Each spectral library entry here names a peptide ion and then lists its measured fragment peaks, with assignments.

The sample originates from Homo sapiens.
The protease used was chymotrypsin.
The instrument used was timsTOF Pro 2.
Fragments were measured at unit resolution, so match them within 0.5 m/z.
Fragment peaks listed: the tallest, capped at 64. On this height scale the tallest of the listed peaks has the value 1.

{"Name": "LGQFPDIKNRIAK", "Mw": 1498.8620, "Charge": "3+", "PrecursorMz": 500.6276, "mz": [299.21,360.19,390.74,401.73,418.12,421.82,422.22,422.81,434.11,436.25,438.28,438.61,438.62,444.21,444.73,445.23,462.32,464.30,472.32,476.80,478.73,479.23,479.33,479.83,486.23,488.37,489.96,495.31,510.23,527.85,528.34,528.35,528.85,532.34,544.34,579.33,591.33,600.85,601.36,601.38,601.40,602.37,602.38,609.34,629.87,635.26,641.83,642.35,644.37,651.37,656.88,656.90,658.87,665.39,666.45,685.40,686.91,693.91,694.42,694.91,695.42,711.36,842.56,957.58], "h": [0.124,0.094,0.078,0.081,0.125,0.086,0.219,0.149,0.077,0.088,0.119,0.124,0.137,0.107,0.118,0.093,0.102,0.089,0.102,0.099,0.222,0.230,0.082,0.128,0.117,0.097,0.129,0.089,0.092,0.615,0.108,0.156,0.144,0.112,0.093,0.089,0.078,0.099,0.092,0.390,0.184,0.087,0.161,0.155,0.144,0.083,0.106,0.084,0.116,0.088,0.120,0.255,0.102,0.078,0.224,0.089,0.140,0.969,1.000,0.290,0.256,0.080,0.096,0.214], "label": ["b3","","b10^3","","","y7^2","","","","","","","","","","","","","","","","y8^2","","","","","","","","y9^2","","","","","","","","","","y5","","","","","","","b11^2","","","","","","","y11^2","","","","y12^2","","","","","y7","y8"]}
P(correct): 0.99

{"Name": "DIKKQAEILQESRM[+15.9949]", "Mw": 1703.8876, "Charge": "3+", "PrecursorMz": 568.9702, "mz": [320.17,322.21,385.74,390.22,407.76,409.22,441.29,446.76,449.80,450.30,463.80,464.30,474.26,484.24,485.34,491.93,493.29,502.98,503.31,506.34,506.84,508.31,520.25,520.34,520.84,524.97,525.32,530.99,538.25,539.26,562.27,562.99,563.32,563.66,563.98,584.36,585.36,602.31,643.85,648.88,649.28,666.30,667.31,668.30,674.86,675.37,698.44,699.43,706.92,710.32,715.39,737.39,738.39,738.90,739.41,779.38,780.39,811.51,812.52,813.46,814.46,892.46,926.53,927.52], "h": [0.038,0.040,0.040,0.071,0.100,0.177,0.089,0.041,0.199,0.040,0.135,0.181,0.087,0.044,0.104,0.046,0.052,0.054,0.039,0.159,0.088,0.073,0.077,0.179,0.251,0.052,0.039,0.105,0.350,0.079,0.046,0.089,0.223,0.146,0.053,0.114,0.201,0.046,0.055,0.042,0.059,1.000,0.315,0.070,0.164,0.062,0.215,0.093,0.045,0.054,0.040,0.049,0.060,0.091,0.125,0.462,0.152,0.095,0.061,0.123,0.092,0.077,0.208,0.098], "label": ["","y2","","","","y3","","y7^2","","","b8^2","","","","b4","","","","","","","","","b9^2","","","","y13^3","y4","y4+i","","","precursor-18^3","","","b10^2","a5","","","b11^2","","y5","y5+i","","y11^2","","","","","","","","","y12^2","","y6","y6+i","","","b7","","y7","b8","b8+i"]}
P(correct): 0.99

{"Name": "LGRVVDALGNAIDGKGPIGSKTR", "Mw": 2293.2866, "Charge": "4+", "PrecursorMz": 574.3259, "mz": [301.18,342.74,356.24,398.79,399.28,405.26,408.26,408.76,410.61,441.23,472.31,476.29,490.96,491.30,498.31,500.82,503.76,527.33,533.83,534.33,548.34,558.33,558.84,559.34,570.10,570.35,570.60,570.84,605.33,606.33,614.88,615.38,615.88,639.86,640.40,641.39,650.39,675.37,698.90,707.41,707.91,711.43,712.43,713.37,713.43,718.40,719.41,721.88,725.44,725.88,727.41,727.91,728.41,735.92,736.42,746.34,758.46,768.45,815.47,816.45,824.50,881.52,909.39,910.40], "h": [0.080,0.086,0.115,0.126,0.070,0.218,0.505,0.070,0.094,0.091,0.084,0.426,0.115,0.103,0.148,0.073,0.320,0.078,0.086,0.168,0.125,0.436,0.161,0.088,0.113,0.120,0.150,0.070,1.000,0.130,0.442,0.287,0.103,0.095,0.128,0.091,0.312,0.075,0.139,0.156,0.212,0.643,0.289,0.118,0.074,0.380,0.097,0.140,0.083,0.153,0.337,0.087,0.080,0.629,0.471,0.320,0.100,0.089,0.475,0.142,0.214,0.256,0.739,0.147], "label": ["","","b7^2","","","","y8^2 or b4-18","","","b9^2","y9^2 or y14^3","","","y4","b10^2","y10^2","","","b11^2","","y5","y11^2","","","precursor-18^4","","","","","","y12^2","","","","b6","","y13^2","","","","","b7","b7+i","","","","","","","","","","","y15^2","","","y7","","y8","y8+i","b8","b9","",""]}
P(correct): 0.99